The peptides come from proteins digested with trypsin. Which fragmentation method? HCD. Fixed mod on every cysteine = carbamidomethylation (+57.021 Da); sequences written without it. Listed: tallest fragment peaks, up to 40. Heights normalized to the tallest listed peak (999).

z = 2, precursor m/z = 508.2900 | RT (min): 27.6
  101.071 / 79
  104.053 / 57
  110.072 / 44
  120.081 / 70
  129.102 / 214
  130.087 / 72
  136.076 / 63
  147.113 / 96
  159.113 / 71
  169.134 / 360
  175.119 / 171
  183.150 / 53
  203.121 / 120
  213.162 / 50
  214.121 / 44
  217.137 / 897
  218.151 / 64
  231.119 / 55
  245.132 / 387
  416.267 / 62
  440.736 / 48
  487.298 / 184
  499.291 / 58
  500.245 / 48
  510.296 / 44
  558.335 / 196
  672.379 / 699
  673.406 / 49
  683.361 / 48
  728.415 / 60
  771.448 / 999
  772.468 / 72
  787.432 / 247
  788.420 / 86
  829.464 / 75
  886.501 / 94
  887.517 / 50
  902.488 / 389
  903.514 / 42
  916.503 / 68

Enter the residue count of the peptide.
The peptide has 9 residues.

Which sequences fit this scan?
IMVNAALQR
Chance of being right: 99%

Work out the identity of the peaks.
y7 = 771.45, a2 = 217.14, y6 = 672.38, y8 = 902.49, b2 = 245.13, y5 = 558.34, y4 = 487.30, y1 = 175.12, int(MV-CO) = 203.12, immonium Q = 101.07, immonium M = 104.05, int(MV) = 231.12, int(VN) = 214.12

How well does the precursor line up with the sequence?
theoretical_mz=508.2895; error=+1.0 ppm.